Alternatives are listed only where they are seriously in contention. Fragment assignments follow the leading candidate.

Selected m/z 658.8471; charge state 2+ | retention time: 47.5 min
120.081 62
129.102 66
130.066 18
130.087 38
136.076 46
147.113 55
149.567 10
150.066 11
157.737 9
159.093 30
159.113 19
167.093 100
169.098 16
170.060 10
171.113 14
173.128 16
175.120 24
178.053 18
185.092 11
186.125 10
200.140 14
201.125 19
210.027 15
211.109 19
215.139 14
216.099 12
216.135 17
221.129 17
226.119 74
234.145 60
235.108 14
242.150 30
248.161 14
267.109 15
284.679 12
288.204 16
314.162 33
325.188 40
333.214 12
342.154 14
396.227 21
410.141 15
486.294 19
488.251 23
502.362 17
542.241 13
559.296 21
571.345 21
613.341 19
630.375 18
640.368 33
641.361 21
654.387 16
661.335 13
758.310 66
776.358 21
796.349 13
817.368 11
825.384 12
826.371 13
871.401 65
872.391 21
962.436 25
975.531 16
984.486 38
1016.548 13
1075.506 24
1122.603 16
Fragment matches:
120.081 imm F
129.102 y(1)-18
130.087 y(1)-17
147.113 y(1)
167.093 a(1)
216.135 y(2)-18
234.145 y(2)
314.162 a(2)
333.214 y(3)
342.154 b(2)
542.241 b(4)
758.310 b(6)
871.401 b(7)
975.531 y(9)
984.486 b(8)
1122.603 y(10)
Call: [Carbamidomethyl]-HFEATDILVSK
Probability correct: 70%
Runners-up: H[Carbamidomethyl]FEATDILVSK, 20%
The fragments leave the site open.
Species: Homo sapiens

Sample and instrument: Material from Homo sapiens was analysed. Cells lysed in NP40 buffer with protease/phosphatase inhibitors; 250 µg lysate incubated with anti-Flag magnetic beads, washed, bound proteins resolved by SDS-PAGE; LC-MS/MS on LTQ Orbitrap. Recorded for this sample: strain: HEK293T; material: cell lysate; genotype: empty vector; extract: anti-Flag immunoprecipitation. The enzyme used for digestion was trypsin. Fragment spectra were generated by HCD and measured on LTQ Orbitrap.